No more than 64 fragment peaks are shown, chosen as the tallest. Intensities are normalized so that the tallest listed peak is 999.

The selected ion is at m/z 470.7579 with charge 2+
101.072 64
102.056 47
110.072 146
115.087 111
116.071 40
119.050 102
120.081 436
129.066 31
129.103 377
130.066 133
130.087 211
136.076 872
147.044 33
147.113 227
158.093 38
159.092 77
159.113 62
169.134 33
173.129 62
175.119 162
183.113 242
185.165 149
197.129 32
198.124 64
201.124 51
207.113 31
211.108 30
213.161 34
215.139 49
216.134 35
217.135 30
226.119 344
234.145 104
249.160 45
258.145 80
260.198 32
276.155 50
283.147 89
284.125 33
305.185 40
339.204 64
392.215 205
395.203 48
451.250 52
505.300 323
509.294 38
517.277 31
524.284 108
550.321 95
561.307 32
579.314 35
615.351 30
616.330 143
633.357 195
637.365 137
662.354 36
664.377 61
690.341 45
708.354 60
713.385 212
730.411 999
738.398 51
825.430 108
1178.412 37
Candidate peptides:
1) (-17.03)-QVPQLSASK (prob. 0.99)
Modifications: cyclisation to pyroglutamate on the N-terminus
Chemical formula: C41H69N11O14
Theoretical neutral mass: 939.5025 Da
Error: -1.4 ppm
Backbone bonds with an ion: 7 of 8
Stretches of unproven order: Q1-V2
Annotation:
m/z 101.072: immonium Q
m/z 129.103: y1-H2O+
m/z 130.087: y1-NH3+
m/z 147.113: y1+
m/z 183.113: a2+
m/z 211.108: b2+
m/z 216.134: y2-H2O+
m/z 234.145: y2+
m/z 305.185: y3+
m/z 339.204: internal PQL
m/z 392.215: y4+
m/z 505.300: y5+
m/z 615.351: y6-H2O+
m/z 616.330: y6-NH3+
m/z 633.357: y6+
m/z 690.341: b7-NH3+
m/z 713.385: y7-NH3+
m/z 730.411: y7+

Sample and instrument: The sample was prepared from Trypanosoma brucei. Sample conditions: material: cells; time: bloodstream form. Proteolysis: trypsin. Analysis was carried out on Q Exactive. Note that fragments of known charge are reported as if singly charged.